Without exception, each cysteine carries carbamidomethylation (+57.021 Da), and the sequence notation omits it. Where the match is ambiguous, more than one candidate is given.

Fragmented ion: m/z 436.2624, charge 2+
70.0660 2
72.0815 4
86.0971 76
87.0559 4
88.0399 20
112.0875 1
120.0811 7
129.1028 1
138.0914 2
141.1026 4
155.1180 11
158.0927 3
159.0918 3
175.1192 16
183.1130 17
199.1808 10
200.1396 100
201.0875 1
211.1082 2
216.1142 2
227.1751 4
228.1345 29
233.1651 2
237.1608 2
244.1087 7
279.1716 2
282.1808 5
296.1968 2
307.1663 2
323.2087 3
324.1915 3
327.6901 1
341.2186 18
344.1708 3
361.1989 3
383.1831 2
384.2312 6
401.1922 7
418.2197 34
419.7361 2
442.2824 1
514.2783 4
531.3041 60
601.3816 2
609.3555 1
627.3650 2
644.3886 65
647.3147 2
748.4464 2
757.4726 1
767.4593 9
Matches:
  NLLIGWR (99%)
Mods: none | Monoisotopic mass: 870.5076 Da | Bonds covered: 6 of 6 | Measured neutral mass: 870.510 Da | Order not shown by the fragments: none
Labelled peaks: a(2)+ = 200.1396, immonium L/I = 86.0971, y(5)+ = 644.3886, y(4)+ = 531.3041, y(3)+ = 418.2197, b(2)+ = 228.1345, b(3)+ = 341.2186, y(1)+ = 175.1192, internal LL-CO = 199.1808, y(3)-NH3+ = 401.1922, internal GW = 244.1087, a(1)+ = 87.0559, internal LL = 227.1751, y(4)-NH3+ = 514.2783, y(2)-NH3+ = 344.1708, b(3)-NH3+ = 324.1915, immonium W = 159.0918, y(1)-NH3+ = 158.0927, y(2)+ = 361.1989, b(3)-H2O+ = 323.2087, y(5)-NH3+ = 627.3650, internal GW-CO = 216.1142, b(2)-NH3+ = 211.1082, immonium R-NH3 = 112.0875, y(6)+ = 757.4726

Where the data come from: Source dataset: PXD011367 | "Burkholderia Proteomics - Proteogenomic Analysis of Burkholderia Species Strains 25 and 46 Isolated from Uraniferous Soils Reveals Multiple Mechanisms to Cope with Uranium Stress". Derived from Burkholderia sp. H5.7(2011). Sample conditions: strain: SRS-46; genome: SAMN08567954; material: cells; treatment: untreated (no uranium); dose: 0 µM uranium; time: 1 day; medium: 4 M medium with 0.04% yeast extract. The protease used was trypsin. What were the spectra measured on? Q Exactive.